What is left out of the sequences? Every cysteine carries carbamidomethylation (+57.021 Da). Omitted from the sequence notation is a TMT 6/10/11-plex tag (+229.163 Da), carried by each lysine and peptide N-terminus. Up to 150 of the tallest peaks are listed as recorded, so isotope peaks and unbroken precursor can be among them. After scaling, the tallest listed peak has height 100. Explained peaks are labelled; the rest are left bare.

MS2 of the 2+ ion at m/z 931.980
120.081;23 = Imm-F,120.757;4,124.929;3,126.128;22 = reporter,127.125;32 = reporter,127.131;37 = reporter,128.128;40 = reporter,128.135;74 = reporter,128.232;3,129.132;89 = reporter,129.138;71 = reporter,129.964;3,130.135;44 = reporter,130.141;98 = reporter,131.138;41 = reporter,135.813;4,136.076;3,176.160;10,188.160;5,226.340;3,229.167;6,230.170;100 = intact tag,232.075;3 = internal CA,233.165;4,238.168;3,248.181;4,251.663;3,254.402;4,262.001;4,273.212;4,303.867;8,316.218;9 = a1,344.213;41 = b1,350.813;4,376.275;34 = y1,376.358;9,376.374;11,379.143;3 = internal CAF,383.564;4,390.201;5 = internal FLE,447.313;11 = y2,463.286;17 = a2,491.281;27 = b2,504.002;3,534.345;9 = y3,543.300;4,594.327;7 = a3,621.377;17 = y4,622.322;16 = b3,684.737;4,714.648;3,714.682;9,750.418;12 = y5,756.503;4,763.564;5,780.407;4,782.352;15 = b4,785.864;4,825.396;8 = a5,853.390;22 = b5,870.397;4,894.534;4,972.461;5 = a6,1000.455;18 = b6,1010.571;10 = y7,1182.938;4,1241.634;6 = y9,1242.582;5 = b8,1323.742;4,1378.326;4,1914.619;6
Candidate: NFMCAFLESSAK (prob. 99%)
Modifications: only the fixed ones | Chemical formula: C77[13C]8H133N17[15N]2O23S2 | Monoisotopic mass: 1861.9472 Da | Share of listed intensity explained: 85% | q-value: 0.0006 | Order not shown by the fragments: none

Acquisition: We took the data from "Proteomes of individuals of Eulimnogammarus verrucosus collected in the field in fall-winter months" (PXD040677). Conditions of this sample: organism: Eulimnogammarus verrucosus; material: whole body; setting: lake littoral, field collected. Digestion: trypsin. Instrument of acquisition: Q Exactive HF. Note that fragments of known charge are reported as if singly charged.